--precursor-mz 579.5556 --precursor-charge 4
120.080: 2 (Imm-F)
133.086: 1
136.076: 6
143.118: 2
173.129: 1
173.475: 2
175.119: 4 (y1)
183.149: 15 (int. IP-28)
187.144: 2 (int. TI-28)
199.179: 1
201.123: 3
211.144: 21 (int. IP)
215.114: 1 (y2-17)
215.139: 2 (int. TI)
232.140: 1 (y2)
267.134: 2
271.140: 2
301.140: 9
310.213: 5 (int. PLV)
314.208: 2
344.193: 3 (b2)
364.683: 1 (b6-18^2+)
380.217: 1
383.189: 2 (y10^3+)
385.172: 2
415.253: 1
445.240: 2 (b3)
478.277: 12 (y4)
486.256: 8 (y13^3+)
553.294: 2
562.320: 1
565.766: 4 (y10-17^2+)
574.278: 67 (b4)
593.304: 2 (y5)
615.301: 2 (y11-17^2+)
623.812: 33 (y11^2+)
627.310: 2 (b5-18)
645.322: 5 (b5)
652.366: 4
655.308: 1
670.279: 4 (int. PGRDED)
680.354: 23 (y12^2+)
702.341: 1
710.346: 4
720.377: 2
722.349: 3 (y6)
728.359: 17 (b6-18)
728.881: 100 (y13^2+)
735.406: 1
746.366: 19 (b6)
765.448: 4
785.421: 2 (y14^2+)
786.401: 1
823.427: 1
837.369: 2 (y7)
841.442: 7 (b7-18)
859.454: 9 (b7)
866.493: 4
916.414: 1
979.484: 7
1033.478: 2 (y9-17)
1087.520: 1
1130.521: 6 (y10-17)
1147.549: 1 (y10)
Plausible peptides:
  TK[+114.0429]TEATIPLVPGRDEDFVGR (0.99)
Calculated mass: 2314.1917 Da
Bonds covered: 15 of 19
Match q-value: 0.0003
Taxon: Mus musculus
Neutral mass: 2314.193 Da

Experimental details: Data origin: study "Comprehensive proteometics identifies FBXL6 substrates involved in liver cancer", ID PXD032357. Origin (species): Mus musculus. Tissue ground in liquid nitrogen, lysed in 8 M urea with protease inhibitors and sonicated; proteins digested and ubiquitinated peptides enriched for label-free quantitative ubiquitomics on an Orbitrap Fusion. Sample conditions: material: liver tissue; health: normal tissue. The protein sample was treated with trypsin for digestion. Tandem mass spectra were obtained on Orbitrap Fusion by means of HCD fragmentation.